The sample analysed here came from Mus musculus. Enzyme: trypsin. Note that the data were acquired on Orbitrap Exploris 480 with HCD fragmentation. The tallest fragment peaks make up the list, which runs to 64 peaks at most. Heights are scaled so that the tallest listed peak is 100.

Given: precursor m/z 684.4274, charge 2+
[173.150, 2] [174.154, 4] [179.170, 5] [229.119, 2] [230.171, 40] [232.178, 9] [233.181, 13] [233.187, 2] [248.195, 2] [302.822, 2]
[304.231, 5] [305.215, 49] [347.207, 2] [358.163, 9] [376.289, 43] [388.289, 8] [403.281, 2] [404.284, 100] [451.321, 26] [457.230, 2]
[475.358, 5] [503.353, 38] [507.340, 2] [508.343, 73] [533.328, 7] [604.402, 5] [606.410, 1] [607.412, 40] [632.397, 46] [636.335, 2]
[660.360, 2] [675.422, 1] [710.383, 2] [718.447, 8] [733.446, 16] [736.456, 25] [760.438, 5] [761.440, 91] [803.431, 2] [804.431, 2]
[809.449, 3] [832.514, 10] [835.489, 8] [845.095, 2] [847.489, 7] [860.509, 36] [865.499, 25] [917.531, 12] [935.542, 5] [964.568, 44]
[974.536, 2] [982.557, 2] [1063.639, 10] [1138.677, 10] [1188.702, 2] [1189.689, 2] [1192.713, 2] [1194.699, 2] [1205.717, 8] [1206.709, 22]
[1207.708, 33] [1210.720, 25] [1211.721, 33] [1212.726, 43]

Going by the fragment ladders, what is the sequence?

The neutral mass of the precursor (m/z 684.4274, 2+) is 1366.840 Da.

y series, C-terminal end first, starting from the mass of water plus a proton (19.018):
y1 451.321: +432.303 = K(+304.21)
y2 508.343: +57.022 = G
y3 607.412: +99.069 = V
y4 736.456: +129.044 = E
y5 865.499: +129.043 = E
y6 964.568: +99.069 = V
Beyond the last y ion, up to the whole peptide (MH+): 403.28 = V with the terminal +304.21

b series (read from the N-terminus; start 1.007, a proton):
b1 404.284: +403.277 = V with the terminal +304.21
b2 503.353: +99.069 = V
b3 632.397: +129.044 = E
b4 761.440: +129.043 = E
b5 860.509: +99.069 = V
b6 917.531: +57.022 = G
Last b ion to MH+ minus water: 432.31 = K(+304.21)

The peptide that matches is [+304.2071]-VVEEVGK[+304.2071], with a calculated mass of 1366.832 Da.

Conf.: 0.99
Marked peaks: [(451.321, "y1"), (508.343, "y2"), (607.412, "y3"), (736.456, "y4"), (865.499, "y5"), (964.568, "y6"), (404.284, "b1"), (503.353, "b2"), (632.397, "b3"), (761.440, "b4"), (860.509, "b5"), (917.531, "b6"), (718.447, "y4-H2O"), (847.489, "y5-H2O"), (376.289, "a1"), (475.358, "a2"), (604.402, "a3"), (733.446, "a4"), (832.514, "a5"), (675.422, "parent-H2O^2+"), (229.119, "internal VE"), (358.163, "internal VEE"), (457.230, "internal VEEV"), (305.215, "whole tag")]